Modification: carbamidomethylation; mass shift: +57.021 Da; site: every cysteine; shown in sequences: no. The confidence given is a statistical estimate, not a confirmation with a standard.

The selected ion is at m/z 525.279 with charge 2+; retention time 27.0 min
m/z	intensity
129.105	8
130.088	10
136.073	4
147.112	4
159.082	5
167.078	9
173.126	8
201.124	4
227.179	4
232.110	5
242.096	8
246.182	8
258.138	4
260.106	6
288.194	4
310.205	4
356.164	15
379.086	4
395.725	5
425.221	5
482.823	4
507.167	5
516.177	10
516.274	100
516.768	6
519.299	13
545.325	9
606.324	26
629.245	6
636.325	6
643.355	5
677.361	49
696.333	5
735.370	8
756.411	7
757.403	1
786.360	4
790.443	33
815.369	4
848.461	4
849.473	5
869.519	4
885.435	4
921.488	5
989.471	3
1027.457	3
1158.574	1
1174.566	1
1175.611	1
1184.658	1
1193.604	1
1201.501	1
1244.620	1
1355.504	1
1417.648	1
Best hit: QMIASCLVK
Est. probability: 99%
Runners-up: none in contention
Molecular formula: C44H80N12O13S2
Calculated monoisotopic mass: 1048.5409 Da
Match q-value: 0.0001
Precursor neutral mass: 1048.543 Da
Order taken from the database: C6-L7
Assigned peaks: y1-NH3 at 130.088, y1 at 147.112, a2 at 232.110, b2-H2O at 242.096, y2 at 246.182, b2 at 260.106, b3-NH3 at 356.164, y7++ at 395.725, precursor-H2O++ at 516.274, precursor-NH3++ at 516.768, y4 at 519.299, y5 at 606.324, y6 at 677.361, b7-H2O at 786.360, y7 at 790.443, b8-H2O at 885.435, y8 at 921.488

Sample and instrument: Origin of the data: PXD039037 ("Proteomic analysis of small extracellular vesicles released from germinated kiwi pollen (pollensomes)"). Origin (species): Actinidia chinensis. EVs pelleted by ultracentrifugation (100000 g) from germination medium, lysed in RIPA, S-trap trypsin digestion, RP-HPLC (C18 microflow) on TripleTOF 6600+, data-dependent acquisition (Top 30). Experimental condition: material: extracellular vesicles from pollen; treatment: germinated pollen; medium: germination medium (10% sucrose, boric acid, calcium nitrate). Protein digestion was performed with trypsin. Instrument used: TripleTOF 6600.